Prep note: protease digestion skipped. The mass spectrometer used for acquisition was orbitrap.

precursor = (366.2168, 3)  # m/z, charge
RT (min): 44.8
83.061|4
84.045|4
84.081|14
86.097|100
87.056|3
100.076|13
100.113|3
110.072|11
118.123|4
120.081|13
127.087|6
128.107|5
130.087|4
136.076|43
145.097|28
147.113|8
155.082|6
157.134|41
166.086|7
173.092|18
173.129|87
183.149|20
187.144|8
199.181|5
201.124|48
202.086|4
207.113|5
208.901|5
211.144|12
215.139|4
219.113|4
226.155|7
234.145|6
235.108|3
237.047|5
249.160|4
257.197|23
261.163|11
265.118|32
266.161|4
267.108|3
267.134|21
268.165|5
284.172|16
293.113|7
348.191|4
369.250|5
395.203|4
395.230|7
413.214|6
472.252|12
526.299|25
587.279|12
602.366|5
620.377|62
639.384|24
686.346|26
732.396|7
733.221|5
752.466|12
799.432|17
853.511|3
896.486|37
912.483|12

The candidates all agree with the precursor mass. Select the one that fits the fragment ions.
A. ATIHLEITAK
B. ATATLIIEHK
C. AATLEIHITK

The answer is B, ATATLIIEHK. In terms of matched b and y ions, the counts are 2 for A, 9 for B and 2 for C.

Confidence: very high
Peak labels: 147.11 (y(1)+) | 284.17 (y(2)+) | 413.21 (y(3)+) | 207.11 (y(3)++) | 526.30 (y(4)+) | 639.38 (y(5)+) | 752.47 (y(6)+) | 853.51 (y(7)+) | 173.09 (b(2)+) | 130.09 (y(1)-NH3+) | 266.16 (y(2)-H2O+) | 395.20 (y(3)-H2O+) | 155.08 (b(2)-H2O+) | 145.10 (a(2)+) | 84.05 (imm. E-H2O) | 84.08 (imm. K-NH3) | 86.10 (imm. L/I) | 110.07 (imm. H)